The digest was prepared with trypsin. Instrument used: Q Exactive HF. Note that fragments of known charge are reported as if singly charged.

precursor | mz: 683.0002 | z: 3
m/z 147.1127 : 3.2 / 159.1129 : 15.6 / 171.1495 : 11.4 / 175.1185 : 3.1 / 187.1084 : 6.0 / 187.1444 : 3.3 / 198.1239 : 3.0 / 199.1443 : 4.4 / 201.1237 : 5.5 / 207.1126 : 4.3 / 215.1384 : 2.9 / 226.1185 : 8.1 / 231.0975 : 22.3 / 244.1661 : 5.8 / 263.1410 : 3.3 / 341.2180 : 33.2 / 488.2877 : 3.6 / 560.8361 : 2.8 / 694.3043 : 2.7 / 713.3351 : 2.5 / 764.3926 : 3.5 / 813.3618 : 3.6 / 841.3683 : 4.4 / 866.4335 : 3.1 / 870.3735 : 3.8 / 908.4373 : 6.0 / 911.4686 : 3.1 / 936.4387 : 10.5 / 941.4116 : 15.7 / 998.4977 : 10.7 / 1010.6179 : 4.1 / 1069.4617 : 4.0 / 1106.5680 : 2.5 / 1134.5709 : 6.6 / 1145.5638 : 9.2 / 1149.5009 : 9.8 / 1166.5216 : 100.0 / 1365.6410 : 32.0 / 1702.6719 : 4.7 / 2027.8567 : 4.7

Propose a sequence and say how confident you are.
SVTEQGQTAFSFEFFPPK
Reliability: 0.99

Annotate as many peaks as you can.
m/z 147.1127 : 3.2 y1 / 159.1129 : 15.6 a2 / 171.1495 : 11.4 ? / 175.1185 : 3.1 ? / 187.1084 : 6.0 b2 / 187.1444 : 3.3 ? / 198.1239 : 3.0 ? / 199.1443 : 4.4 ? / 201.1237 : 5.5 ? / 207.1126 : 4.3 ? / 215.1384 : 2.9 ? / 226.1185 : 8.1 ? / 231.0975 : 22.3 ? / 244.1661 : 5.8 y2 / 263.1410 : 3.3 ? / 341.2180 : 33.2 y3 / 488.2877 : 3.6 y4 / 560.8361 : 2.8 ? / 694.3043 : 2.7 ? / 713.3351 : 2.5 ? / 764.3926 : 3.5 y6 / 813.3618 : 3.6 b8-H2O / 841.3683 : 4.4 ? / 866.4335 : 3.1 ? / 870.3735 : 3.8 ? / 908.4373 : 6.0 ? / 911.4686 : 3.1 y7 / 936.4387 : 10.5 ? / 941.4116 : 15.7 ? / 998.4977 : 10.7 y8 / 1010.6179 : 4.1 ? / 1069.4617 : 4.0 ? / 1106.5680 : 2.5 ? / 1134.5709 : 6.6 ? / 1145.5638 : 9.2 y9 / 1149.5009 : 9.8 ? / 1166.5216 : 100.0 ? / 1365.6410 : 32.0 ? / 1702.6719 : 4.7 ? / 2027.8567 : 4.7 ?

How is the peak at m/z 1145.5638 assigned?
The ion y9 accounts for m/z 1145.5638: the last 9 residues (FSFEFFPPK), charge 1+.

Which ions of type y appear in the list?
y1, y2, y3, y4, y6, y7, y8 and y9.